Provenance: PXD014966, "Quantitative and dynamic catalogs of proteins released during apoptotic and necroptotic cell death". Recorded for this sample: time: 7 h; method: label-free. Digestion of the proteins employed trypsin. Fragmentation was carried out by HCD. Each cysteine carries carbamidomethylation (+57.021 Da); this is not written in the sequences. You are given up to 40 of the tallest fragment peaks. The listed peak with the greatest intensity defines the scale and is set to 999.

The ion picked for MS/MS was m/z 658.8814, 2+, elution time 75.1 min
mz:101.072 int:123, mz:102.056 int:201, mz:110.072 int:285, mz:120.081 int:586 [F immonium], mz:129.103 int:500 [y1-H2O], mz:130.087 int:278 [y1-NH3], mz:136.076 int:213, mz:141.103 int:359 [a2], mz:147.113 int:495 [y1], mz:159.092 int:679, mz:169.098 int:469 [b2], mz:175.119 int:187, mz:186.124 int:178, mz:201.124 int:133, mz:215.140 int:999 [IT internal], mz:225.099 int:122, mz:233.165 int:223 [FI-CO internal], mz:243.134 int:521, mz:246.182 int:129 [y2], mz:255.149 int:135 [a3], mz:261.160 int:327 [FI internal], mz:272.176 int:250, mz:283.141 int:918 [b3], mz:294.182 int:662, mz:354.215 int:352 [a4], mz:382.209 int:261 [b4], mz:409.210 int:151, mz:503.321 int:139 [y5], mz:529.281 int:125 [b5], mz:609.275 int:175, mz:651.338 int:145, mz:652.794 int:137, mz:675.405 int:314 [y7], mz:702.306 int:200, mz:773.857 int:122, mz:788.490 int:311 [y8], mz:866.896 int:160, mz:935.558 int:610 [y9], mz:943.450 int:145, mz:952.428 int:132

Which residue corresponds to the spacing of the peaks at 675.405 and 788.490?
The gap amounts to 113.085; the matching residue is leucine or isoleucine (L/I) at residue mass 113.084.

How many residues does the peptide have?
13 residues.

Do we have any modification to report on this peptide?
No.

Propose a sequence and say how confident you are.
PANVFITATGVVK (99%)

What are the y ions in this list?
y1, y2, y5, y7, y8 and y9.

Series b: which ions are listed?
b2, b3, b4 and b5.

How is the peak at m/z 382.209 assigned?
The annotation at m/z 382.209 is b4, which stands for the first 4 residues (PANV), charge 1+.